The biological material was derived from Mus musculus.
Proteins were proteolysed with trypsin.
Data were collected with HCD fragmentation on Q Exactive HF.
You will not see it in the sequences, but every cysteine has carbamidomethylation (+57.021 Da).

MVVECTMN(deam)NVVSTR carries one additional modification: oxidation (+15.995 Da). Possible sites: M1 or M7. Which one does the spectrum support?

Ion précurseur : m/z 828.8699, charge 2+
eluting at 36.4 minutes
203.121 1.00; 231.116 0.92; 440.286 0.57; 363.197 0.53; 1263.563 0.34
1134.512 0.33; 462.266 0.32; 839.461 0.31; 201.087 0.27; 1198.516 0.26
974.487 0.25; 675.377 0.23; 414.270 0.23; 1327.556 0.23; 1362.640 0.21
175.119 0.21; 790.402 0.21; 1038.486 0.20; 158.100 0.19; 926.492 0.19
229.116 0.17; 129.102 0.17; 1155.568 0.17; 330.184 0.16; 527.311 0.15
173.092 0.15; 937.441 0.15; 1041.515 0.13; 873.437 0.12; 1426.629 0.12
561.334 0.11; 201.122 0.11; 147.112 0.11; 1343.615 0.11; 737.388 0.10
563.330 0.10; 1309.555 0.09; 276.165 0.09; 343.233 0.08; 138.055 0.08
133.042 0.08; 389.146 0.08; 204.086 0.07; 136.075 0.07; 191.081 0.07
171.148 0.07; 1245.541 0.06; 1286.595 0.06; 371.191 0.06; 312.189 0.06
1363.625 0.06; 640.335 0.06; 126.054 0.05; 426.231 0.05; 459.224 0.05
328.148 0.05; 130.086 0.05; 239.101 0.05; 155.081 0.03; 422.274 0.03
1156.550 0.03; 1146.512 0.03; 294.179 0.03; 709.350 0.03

ion(s): b2 at 231.116, y10 at 1198.516 and y11 at 1327.556 | fits: M7 | does not fit: M1. Site: M7. Peptide: MVVECTM(ox)N(deam)NVVSTR.

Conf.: good, 95%
Fragment annotation: [(175.119, "y1"), (276.165, "y2"), (363.197, "y3"), (462.266, "y4"), (561.334, "y5"), (675.377, "y6"), (790.402, "y7"), (937.441, "y8"), (1038.486, "y9"), (1198.516, "y10"), (1327.556, "y11"), (1426.629, "y12"), (231.116, "b2"), (330.184, "b3"), (459.224, "b4"), (873.437, "y8-CH4SO"), (974.487, "y9-CH4SO"), (1134.512, "y10-CH4SO"), (1263.563, "y11-CH4SO"), (1309.555, "y11-H2O"), (203.121, "a2"), (201.122, "int(VE-CO)"), (229.116, "int(VE)"), (389.146, "int(VEC)"), (133.042, "imm(C(cam))")]